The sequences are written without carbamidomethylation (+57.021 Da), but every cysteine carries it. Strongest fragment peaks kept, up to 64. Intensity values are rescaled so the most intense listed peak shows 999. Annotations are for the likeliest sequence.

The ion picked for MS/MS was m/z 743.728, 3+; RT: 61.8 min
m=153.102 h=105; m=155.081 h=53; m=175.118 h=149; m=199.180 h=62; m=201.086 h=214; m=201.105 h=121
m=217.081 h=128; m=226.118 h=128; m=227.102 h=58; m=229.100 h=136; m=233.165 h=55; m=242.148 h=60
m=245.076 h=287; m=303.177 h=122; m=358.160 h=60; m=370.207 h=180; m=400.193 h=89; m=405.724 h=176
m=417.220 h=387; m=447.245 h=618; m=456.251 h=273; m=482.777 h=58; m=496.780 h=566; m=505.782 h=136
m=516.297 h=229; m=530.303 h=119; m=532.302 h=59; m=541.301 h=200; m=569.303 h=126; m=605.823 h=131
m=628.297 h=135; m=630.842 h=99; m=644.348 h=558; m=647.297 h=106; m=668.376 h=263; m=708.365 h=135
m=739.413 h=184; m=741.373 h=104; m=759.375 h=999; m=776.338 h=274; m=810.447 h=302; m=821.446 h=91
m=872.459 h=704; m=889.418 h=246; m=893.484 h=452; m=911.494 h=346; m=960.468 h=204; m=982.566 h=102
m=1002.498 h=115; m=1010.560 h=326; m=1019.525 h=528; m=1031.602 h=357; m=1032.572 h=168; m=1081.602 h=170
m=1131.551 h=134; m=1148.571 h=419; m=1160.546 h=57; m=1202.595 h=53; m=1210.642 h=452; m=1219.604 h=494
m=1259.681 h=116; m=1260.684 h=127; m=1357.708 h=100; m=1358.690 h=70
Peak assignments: 175.118 y1, 303.177 y2, 417.220 y3, 530.303 y4, 644.348 y5, 759.375 y6, 872.459 y7, 1019.525 y8, 1148.571 y9, 1219.604 y10, 569.303 b5, 668.376 b6, 739.413 b7, 370.207 b7²⁺, 810.447 b8, 405.724 b8²⁺, 911.494 b9, 456.251 b9²⁺, 1010.560 b10, 505.782 b10²⁺, 1081.602 b11, 541.301 b11²⁺, 1210.642 b12, 605.823 b12²⁺, 1357.708 b13, 400.193 y3-NH3, 1002.498 y8-NH3, 1131.551 y9-NH3, 893.484 b9-H2O, 447.245 b9-H2O²⁺, 496.780 b10-H2O²⁺, 532.302 b11-H2O²⁺, 982.566 a10, 201.086 int. AE, 227.102 int. PE, 242.148 int. VAA
Peptide matches:
1. SRVPEVAATVAEFLDNLNQR 0.99
Matched intensity: 73%
Bonds covered: 15 of 19
From protein: Lipase domain-containing protein (NEZAVI_LOCUS15156, A0A9P0MWB9)
Position in protein: 161-180
Organism: Nezara viridula
Stretches of unproven order: S1-E5
Probably co-isolated: DELQAALEEAEAALEQEENK (3+), giving 245.076 b2, 358.160 b3, 628.297 b6, 647.297 y5, 741.373 b7, 776.338 y6, 960.468 y8, 1160.546 y10

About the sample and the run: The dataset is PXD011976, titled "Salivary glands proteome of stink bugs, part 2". The sample comes from Nezara viridula. Salivary gland proteomes of two phytophagous stink bugs, the invasive brown marmorated stink bug and the native southern green stink bug, were characterised by LC-MS/MS to compare salivary protein functions relevant to plant-insect interactions. This part of the dataset holds the southern green stink bug sample. Sample conditions: material: salivary glands; sex and stage: mature female; extract: soluble protein extract, trypsin digest. The protease here was trypsin. For these measurements the instrument was Q Exactive Plus.